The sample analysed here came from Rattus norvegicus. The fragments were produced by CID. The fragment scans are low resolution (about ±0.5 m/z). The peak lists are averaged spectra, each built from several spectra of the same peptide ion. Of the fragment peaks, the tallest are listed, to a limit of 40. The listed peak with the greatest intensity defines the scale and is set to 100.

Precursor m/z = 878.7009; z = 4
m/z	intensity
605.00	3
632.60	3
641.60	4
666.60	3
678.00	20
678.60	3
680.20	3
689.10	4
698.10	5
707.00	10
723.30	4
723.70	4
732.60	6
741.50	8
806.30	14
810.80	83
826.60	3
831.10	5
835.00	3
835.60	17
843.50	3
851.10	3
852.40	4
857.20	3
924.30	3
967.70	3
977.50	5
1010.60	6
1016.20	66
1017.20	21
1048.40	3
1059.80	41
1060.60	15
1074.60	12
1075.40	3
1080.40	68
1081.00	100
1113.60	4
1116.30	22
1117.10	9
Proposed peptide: SSVPIVNLKDEVLSPSWDTLFSGSQGQLHSGAR [90%]
Elemental formula: C154H243N43O51; Calculated monoisotopic mass: 3510.7743 Da; Matched intensity: 39%; Stretches of unproven order: S1-V3, P4-V12, S16-W17, D18-R33
Marked peaks:
mz,ion
678.00,y19^3
707.00,y20^3
831.10,y16^2
967.70,y18^2
1016.20,y19^2
1059.80,y20^2
1080.40,y30^3
1116.30,y21^2